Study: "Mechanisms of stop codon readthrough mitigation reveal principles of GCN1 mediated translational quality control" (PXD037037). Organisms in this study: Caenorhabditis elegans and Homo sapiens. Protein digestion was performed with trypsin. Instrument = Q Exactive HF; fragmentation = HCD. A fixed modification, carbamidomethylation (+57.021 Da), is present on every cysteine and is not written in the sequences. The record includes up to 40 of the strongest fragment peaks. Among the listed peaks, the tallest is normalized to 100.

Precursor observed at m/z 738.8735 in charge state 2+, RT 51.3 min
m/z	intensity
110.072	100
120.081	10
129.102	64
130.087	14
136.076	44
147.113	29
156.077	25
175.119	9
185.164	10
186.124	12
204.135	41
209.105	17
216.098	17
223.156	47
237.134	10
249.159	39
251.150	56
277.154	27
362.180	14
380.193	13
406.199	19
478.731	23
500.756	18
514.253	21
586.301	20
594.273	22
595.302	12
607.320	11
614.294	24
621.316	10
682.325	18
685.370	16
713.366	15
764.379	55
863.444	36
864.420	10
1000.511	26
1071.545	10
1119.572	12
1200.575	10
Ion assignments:
147.113  y1
204.135  y2
594.273  y6
764.379  y8
863.444  y9
1000.511  y10
500.756  y10++
1071.545  y11
1200.575  y12
682.325  y13++
277.154  b2
406.199  b3
614.294  b5
713.366  b6
129.102  y1-H2O
130.087  y1-NH3
186.124  y2-H2O
249.159  a2
586.301  a5
685.370  a6
209.105  internal-AH
237.134  internal-HV
110.072  immonium H
136.076  immonium Y
First choice: IYEAHVGISSSEGK
Probability: 99%
Modified residues: none | Elemental formula: C64H101N17O23 | Share of listed intensity explained: 70% | Bond coverage: 9 of 13 | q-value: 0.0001 | Protein: 1,4-alpha-glucan branching enzyme (CELE_T04A8.7, Q22137) | Stretches of unproven order: G7-I8, S9-E12